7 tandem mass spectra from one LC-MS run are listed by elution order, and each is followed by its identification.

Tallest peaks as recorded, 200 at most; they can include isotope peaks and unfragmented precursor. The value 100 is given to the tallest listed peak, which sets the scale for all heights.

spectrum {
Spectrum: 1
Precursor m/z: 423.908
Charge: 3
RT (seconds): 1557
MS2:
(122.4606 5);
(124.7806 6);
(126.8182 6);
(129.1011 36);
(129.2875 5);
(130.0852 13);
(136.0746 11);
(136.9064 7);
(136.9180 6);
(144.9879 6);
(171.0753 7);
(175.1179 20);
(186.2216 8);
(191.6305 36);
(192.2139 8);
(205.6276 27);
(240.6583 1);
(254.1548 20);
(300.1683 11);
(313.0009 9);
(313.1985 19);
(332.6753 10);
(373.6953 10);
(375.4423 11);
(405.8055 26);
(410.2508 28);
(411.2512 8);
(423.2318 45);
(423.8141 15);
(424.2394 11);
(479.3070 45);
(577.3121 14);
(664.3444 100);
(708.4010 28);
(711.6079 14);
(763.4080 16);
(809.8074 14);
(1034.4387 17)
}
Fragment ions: 664.3444 [y5], 410.2508 [b4], 205.6276 [b4^2+], 254.1548 [b5^2+], 175.1179 [y1], 313.1985 [b3], 763.4080 [y6], 577.3121 [y4], 332.6753 [y5^2+], 373.6953 [y6-NH3^2+], 411.2512 [b4 iso1]
Peptide: VRGPPVSC[+58.0055]IKR - 90%

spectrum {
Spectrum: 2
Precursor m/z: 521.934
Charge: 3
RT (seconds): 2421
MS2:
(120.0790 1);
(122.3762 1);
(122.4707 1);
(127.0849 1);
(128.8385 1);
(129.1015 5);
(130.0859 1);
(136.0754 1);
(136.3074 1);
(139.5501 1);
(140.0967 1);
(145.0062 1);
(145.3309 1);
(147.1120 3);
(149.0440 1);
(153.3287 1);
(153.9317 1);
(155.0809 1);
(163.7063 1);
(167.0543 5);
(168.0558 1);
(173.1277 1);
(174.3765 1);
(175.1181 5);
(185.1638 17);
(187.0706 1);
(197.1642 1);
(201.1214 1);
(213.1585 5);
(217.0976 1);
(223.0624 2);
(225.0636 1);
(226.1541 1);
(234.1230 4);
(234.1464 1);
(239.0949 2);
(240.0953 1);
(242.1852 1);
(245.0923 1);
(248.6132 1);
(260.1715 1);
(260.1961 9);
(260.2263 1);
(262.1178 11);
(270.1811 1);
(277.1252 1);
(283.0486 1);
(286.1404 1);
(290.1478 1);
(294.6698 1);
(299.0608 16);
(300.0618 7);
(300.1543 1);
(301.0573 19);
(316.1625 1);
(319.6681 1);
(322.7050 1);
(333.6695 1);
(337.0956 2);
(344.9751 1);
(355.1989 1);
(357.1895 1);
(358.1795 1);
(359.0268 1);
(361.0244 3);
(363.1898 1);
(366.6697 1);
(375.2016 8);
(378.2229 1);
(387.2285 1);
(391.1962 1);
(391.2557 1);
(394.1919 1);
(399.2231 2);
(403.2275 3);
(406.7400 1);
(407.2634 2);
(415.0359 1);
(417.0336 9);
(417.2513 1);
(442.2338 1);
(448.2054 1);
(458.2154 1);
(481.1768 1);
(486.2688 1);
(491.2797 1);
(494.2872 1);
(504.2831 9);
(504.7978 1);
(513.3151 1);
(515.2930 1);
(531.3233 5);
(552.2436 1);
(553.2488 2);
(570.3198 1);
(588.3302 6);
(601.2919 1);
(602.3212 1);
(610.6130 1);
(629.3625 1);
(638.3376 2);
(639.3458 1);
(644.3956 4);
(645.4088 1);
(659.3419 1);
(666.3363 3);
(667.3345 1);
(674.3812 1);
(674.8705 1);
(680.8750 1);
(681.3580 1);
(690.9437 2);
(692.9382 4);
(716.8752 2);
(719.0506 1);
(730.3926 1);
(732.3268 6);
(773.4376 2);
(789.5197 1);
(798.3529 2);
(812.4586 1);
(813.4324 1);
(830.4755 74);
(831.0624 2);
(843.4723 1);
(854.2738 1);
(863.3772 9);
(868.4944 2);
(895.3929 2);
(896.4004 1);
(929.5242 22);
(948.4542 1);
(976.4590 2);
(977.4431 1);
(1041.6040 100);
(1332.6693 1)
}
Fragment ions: 863.3772 [b7], 588.3302 [y5], 732.3268 [b6], 129.1015 [y1-H2O], 147.1120 [y1], 716.8752 [y12^2+], 976.4590 [b8], 234.1464 [y2], 363.1898 [y3], 294.6698 [y5^2+], 300.1543 [b5-H2O^2+], 948.4542 [a8], 366.6697 [b6^2+], 570.3198 [y5-H2O], 491.2797 [y4], 601.2919 [y10-NH3^2+], 130.0859 [y1-NH3]
Peptide: MTLRDDMIPKESK - 90%
Mods: none | Matched intensity: 9%

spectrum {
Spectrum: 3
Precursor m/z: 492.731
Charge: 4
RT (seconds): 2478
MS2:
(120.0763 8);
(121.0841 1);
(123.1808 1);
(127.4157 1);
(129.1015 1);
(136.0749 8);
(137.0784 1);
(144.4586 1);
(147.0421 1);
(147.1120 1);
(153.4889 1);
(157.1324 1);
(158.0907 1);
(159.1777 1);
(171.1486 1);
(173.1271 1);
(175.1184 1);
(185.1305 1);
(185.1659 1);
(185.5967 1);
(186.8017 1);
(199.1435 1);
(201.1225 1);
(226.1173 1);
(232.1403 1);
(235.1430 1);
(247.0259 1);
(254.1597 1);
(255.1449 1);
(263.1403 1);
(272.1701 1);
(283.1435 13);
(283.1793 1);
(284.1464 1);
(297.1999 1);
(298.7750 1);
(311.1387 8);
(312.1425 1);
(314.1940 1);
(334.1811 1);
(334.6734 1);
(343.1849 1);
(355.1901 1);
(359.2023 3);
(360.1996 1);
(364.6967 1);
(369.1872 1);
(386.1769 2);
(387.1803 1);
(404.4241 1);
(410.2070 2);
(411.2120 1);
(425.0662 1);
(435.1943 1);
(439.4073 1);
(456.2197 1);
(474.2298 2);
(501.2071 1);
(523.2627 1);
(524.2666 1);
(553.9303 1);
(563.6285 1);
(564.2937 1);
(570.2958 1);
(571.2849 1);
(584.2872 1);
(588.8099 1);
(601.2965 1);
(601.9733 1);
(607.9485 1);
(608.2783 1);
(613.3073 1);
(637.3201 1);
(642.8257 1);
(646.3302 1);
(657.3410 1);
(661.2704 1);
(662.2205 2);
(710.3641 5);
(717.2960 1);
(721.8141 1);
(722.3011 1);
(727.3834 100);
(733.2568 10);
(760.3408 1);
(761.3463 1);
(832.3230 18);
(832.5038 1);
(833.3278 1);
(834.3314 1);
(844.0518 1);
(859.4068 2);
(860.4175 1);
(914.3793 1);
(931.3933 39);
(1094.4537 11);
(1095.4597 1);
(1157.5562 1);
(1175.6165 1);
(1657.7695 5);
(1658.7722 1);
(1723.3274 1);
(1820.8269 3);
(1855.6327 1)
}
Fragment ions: 727.3834 [y6], 283.1435 [a2], 136.0749 [immonium Y], 311.1387 [b2], 1657.7695 [y14], 1820.8269 [y15], 359.2023 [y3], 386.1769 [int. DNR], 410.2070 [b3], 474.2298 [y4], 369.1872 [int. RDP], 456.2197 [y4-H2O], 613.3073 [y5-NH3], 1658.7722 [y14 iso1], 175.1184 [y1], 235.1430 [int. YV-CO], 254.1597 [y2-H2O], 171.1486 [int. VV-CO], 263.1403 [int. YV], 355.1901 [y6-H2O^2+], 284.1464 [a2 iso1], 272.1701 [y2], 199.1435 [int. VV], 312.1425 [b2 iso1], 501.2071 [int. DNRD], 255.1449 [y2-NH3], 158.0907 [y1-NH3], 411.2120 [b3 iso1], 387.1803 [int. DNR iso1], 137.0784 [immonium Y iso1]
Peptide: FYVVAC[+58.0055]DNRDPRDSPR - 90%

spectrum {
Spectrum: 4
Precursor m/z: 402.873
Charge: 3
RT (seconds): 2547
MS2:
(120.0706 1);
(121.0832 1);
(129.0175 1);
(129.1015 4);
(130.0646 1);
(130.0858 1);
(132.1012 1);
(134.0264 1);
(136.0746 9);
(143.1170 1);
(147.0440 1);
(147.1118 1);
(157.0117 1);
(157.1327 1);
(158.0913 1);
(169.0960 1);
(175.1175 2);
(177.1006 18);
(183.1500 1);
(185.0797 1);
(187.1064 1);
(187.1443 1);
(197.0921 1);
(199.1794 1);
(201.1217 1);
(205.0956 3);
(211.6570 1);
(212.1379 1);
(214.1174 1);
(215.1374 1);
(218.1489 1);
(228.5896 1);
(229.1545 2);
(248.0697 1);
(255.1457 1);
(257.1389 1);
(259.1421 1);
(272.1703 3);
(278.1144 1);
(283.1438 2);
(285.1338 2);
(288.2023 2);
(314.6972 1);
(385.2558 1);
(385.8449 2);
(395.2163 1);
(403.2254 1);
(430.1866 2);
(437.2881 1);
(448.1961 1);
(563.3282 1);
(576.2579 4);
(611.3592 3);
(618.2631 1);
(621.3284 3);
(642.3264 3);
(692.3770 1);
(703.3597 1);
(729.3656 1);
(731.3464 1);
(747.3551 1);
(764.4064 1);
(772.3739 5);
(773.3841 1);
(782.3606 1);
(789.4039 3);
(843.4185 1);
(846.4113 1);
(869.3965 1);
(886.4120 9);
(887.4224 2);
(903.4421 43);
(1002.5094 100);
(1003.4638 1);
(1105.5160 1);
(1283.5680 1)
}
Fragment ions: 1002.5094 [y8], 903.4421 [y7], 177.1006 [a2], 886.4120 [y7-NH3], 772.3739 [y6-NH3], 611.3592 [y5-NH3], 272.1703 [y2], 789.4039 [y6], 205.0956 [b2], 175.1175 [y1], 887.4224 [y7-NH3 iso1], 773.3841 [y6-NH3 iso1], 255.1457 [y2-NH3], 385.2558 [y3], 214.1174 [int. VN], 314.6972 [y5^2+], 158.0913 [y1-NH3]
Peptide: GFVNC[+58.0055]SRIPR - 90%

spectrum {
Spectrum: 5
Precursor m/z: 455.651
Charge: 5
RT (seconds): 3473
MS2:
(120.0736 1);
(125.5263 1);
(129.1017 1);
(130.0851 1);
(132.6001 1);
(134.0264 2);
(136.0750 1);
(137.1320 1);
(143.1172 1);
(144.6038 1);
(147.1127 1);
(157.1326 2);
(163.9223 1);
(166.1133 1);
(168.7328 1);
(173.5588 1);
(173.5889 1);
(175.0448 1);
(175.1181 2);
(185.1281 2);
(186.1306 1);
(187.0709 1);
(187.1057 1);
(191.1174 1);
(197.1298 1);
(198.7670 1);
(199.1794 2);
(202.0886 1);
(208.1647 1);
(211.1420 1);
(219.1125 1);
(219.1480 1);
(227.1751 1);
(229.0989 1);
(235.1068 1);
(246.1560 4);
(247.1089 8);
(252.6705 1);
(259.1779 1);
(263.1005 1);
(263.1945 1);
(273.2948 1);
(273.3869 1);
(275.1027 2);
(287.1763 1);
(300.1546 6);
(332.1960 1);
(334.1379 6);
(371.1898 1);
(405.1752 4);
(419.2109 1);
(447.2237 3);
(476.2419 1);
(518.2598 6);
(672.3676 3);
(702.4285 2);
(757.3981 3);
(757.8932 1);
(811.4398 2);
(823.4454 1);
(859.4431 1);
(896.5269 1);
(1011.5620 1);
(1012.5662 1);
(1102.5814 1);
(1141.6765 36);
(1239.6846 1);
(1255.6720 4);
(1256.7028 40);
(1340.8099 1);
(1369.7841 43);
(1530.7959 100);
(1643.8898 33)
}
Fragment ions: 1530.7959 [y13], 1369.7841 [y12], 1256.7028 [y11], 1141.6765 [y10], 1643.8898 [y14], 247.1089 [int. LC[+58.0055]-CO], 518.2598 [b5], 300.1546 [b3], 334.1379 [int. ADF], 246.1560 [y2], 405.1752 [int. ADFA], 447.2237 [b4], 757.3981 [y13-NH3^2+], 672.3676 [y6], 275.1027 [int. LC[+58.0055]], 199.1794 [int. LL-CO], 185.1281 [b2], 157.1326 [a2], 175.1181 [y1], 235.1068 [int. DF-CO], 1239.6846 [y11-NH3], 219.1125 [int. FA], 476.2419 [y4], 263.1005 [int. DF], 757.8932 [y13-NH3^2+ iso1], 332.1960 [int. FAL], 191.1174 [int. FA-CO], 227.1751 [int. LL], 197.1298 [int. PV], 187.0709 [int. AD], 186.1306 [b2 iso1]
Peptide: LADFALLC[+58.0055]LDGKRKPVTEAR - 90%

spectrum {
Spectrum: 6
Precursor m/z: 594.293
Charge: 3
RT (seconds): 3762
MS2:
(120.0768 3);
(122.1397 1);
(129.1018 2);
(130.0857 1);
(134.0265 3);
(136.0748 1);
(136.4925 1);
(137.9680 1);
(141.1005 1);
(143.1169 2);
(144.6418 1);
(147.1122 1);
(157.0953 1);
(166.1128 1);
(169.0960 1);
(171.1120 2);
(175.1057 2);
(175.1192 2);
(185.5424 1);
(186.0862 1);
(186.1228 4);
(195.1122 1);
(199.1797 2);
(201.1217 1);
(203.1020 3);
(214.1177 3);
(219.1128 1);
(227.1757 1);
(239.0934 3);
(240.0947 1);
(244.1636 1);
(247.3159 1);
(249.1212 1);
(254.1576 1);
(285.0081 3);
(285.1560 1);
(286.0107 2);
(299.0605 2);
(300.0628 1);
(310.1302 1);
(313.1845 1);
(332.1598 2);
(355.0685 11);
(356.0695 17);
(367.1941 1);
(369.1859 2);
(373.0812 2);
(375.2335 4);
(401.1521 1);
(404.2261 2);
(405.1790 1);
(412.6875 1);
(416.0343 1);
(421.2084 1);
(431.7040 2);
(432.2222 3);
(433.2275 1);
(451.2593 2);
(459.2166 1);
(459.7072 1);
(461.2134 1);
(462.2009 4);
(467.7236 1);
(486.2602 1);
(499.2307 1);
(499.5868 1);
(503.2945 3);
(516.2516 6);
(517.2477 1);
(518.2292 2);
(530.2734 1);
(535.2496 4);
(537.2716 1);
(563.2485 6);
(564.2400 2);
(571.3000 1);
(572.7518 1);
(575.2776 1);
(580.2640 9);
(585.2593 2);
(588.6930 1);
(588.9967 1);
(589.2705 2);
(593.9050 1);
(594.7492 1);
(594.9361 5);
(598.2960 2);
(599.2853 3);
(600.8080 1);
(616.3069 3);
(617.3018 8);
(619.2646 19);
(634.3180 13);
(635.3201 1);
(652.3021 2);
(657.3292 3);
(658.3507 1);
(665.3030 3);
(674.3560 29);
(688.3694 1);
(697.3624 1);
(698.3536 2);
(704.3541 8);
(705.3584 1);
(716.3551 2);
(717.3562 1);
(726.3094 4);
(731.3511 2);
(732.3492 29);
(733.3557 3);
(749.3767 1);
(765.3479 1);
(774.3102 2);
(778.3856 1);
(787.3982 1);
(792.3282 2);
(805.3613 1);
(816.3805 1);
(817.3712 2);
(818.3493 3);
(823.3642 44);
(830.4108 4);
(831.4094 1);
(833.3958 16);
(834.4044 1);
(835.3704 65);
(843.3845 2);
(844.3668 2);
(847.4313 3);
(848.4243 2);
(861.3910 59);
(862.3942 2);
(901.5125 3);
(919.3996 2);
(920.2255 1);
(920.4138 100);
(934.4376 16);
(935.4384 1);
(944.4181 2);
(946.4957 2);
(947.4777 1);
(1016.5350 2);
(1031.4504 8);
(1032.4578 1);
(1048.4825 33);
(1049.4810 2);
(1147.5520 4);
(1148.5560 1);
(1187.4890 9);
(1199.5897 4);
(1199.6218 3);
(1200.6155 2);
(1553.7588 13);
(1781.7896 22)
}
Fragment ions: 835.3704 [y7], 1048.4825 [y9], 674.3560 [y6], 934.4376 [y8], 634.3180 [b6], 1031.4504 [y9-NH3], 535.2496 [b5], 1147.5520 [y10], 830.4108 [b8-NH3], 375.2335 [y3], 432.2222 [int. FANV], 616.3069 [b6-H2O], 847.4313 [b8], 503.2945 [y4], 203.1020 [b2], 818.3493 [y7-NH3], 657.3292 [y6-NH3], 716.3551 [y13^2+], 1049.4810 [y9 iso1], 332.1598 [b3-H2O], 946.4957 [b9], 175.1057 [a2], 175.1192 [y1], 285.1560 [int. ANV], 421.2084 [b4], 313.1845 [int. NVV], 467.7236 [y8^2+], 1148.5560 [y10 iso1], 433.2275 [int. FANV iso1], 1032.4578 [y9-NH3 iso1], 635.3201 [b6 iso1], 831.4094 [b8-NH3 iso1], 935.4384 [y8 iso1]
Peptide: TTFANVVNVC[+58.0055]GNQSIR - 90%

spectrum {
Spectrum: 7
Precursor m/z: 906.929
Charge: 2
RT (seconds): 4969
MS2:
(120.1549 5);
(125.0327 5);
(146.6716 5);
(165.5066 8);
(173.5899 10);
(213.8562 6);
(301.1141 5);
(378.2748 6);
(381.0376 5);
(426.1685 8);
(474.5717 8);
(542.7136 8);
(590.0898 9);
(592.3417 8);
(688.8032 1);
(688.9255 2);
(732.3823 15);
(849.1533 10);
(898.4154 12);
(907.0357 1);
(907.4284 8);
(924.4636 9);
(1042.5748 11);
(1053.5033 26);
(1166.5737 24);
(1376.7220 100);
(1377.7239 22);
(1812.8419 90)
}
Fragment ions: 1376.7220 [y11], 1812.8419 [parent], 1053.5033 [y8], 1377.7239 [y11 iso1], 732.3823 [y12^2+], 898.4154 [parent-NH3^2+], 924.4636 [y7]
Peptide: C[+58.0055]STSPLLEAC[+58.0055]EFLRK - 90%

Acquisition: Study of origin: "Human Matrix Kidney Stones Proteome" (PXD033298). Organism of origin: Homo sapiens. Proteomic characterisation of human kidney matrix stones to describe their protein composition. Three stones from patients with nephrolithiasis were each analysed in up to three technical replicate LC-MS/MS runs, without a comparison group. The sample: material: kidney matrix stone; clinical group: nephrolithiasis; extract: guanidine HCl/EDTA protein extract, tryptic digest. The proteins were cleaved with trypsin. Instrument: Orbitrap Fusion.